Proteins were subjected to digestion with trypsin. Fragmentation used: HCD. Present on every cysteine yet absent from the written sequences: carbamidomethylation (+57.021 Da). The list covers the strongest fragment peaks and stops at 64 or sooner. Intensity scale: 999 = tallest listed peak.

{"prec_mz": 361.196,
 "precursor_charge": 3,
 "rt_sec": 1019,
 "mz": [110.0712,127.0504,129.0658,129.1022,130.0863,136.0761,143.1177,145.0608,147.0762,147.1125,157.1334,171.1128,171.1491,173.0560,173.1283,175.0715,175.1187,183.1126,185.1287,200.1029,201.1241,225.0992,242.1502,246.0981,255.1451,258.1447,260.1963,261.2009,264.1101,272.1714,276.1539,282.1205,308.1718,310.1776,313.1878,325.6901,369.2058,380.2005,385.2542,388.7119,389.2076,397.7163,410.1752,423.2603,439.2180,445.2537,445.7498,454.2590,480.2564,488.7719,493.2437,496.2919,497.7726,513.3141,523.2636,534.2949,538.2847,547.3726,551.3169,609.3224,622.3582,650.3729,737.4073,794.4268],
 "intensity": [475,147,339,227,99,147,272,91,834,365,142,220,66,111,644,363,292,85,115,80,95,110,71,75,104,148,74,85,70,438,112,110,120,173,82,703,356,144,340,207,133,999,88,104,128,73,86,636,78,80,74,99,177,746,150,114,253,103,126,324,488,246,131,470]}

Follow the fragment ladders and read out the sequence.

The neutral mass of the precursor (m/z 361.196, 3+) is 1080.566 Da.

y ladder as read from the C-terminus, with water plus a proton (19.018) as the base:
y1 175.1187: +156.1009 = R
y2 272.1714: +97.0527 = P
y3 385.2542: +113.0828 = L/I
y4 513.3141: +128.0599 = Q
y5 650.3729: +137.0588 = H
y6 737.4073: +87.0344 = S
y7 794.4268: +57.0195 = G
Spacing between the final y ion and MH+: 287.15 = maybe M + R, or T + W; order not shown

So far the sequence reads [287.15]GSHQLPR, with masses in place of the unread parts. Any L could be I.

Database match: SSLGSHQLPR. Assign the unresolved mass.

287.15 Da is SSL, whose residues add up to 287.148.
Calculated mass 1080.568 Da; observed 1080.566 Da.

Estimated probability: 99%
Fragment assignments: 110.0712 [immonium H]; 127.0504 [int. GS-H2O]; 143.1177 [int. LG-CO]; 145.0608 [int. GS]; 147.0762 [a2]; 171.1128 [int. LG]; 173.1283 [int. SL-CO]; 175.0715 [b2]; 175.1187 [y1]; 183.1126 [int. SL-H2O]; 201.1241 [int. SL]; 225.0992 [int. SH]; 242.1502 [int. QL]; 255.1451 [y2-NH3]; 258.1447 [int. SLG]; 264.1101 [int. GSH-H2O]; 272.1714 [y2]; 282.1205 [int. GSH]; 325.6901 [y5²⁺]; 369.2058 [y6²⁺]; 385.2542 [y3]; 388.7119 [y7-H2O²⁺]; 389.2076 [y7-NH3²⁺]; 397.7163 [y7²⁺]; 410.1752 [int. GSHQ]; 445.2537 [y8-H2O²⁺]; 445.7498 [y8-NH3²⁺]; 454.2590 [y8²⁺]; 488.7719 [y9-H2O²⁺]; 496.2919 [y4-NH3]; 497.7726 [y9²⁺]; 513.3141 [y4]; 650.3729 [y5]; 737.4073 [y6]; 794.4268 [y7]